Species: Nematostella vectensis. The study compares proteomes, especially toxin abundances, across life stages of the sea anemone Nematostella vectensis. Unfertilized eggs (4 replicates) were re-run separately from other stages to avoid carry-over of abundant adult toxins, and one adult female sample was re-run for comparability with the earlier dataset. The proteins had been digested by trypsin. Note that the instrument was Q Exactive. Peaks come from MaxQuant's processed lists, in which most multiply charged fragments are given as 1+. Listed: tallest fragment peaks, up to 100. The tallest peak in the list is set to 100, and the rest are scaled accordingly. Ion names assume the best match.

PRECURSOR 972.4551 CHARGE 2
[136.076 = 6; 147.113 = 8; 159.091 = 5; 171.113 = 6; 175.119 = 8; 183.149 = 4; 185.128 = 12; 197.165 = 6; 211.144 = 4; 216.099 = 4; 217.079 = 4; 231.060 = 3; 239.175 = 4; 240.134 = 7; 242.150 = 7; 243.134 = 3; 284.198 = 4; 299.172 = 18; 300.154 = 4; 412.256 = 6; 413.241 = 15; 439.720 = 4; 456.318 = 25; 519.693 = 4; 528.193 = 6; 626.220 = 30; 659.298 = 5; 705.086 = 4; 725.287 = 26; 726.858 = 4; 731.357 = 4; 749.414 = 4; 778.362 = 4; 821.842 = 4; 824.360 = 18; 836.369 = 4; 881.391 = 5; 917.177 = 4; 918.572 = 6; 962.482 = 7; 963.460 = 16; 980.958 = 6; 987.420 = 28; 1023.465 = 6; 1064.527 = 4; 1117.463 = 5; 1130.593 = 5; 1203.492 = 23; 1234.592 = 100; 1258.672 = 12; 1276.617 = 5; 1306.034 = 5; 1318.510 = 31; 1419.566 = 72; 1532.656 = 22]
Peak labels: y1 +R 175.119; y4 +C(+57.02)C(+57.02)M 626.220; y5 +V 725.287; y6 +V 824.360; y7 +Y 987.420; y9 +SE 1203.492; y10 +D 1318.510; y11 +T 1419.566; y12 +L 1532.656; b2 +IG 171.113; b3 +I 284.198; b4 +Q 412.256; p-H2O++ 963.460; int. IQ 242.150; int. GIQ 299.172; Y immonium 136.076
Call: IGIQLTDSEYVVC(+57.02)C(+57.02)MR
Certainty: confident
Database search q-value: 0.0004
Measured neutral mass: 1942.896 Da
Stretches of unproven order: I1-G2, S8-E9, C13-M15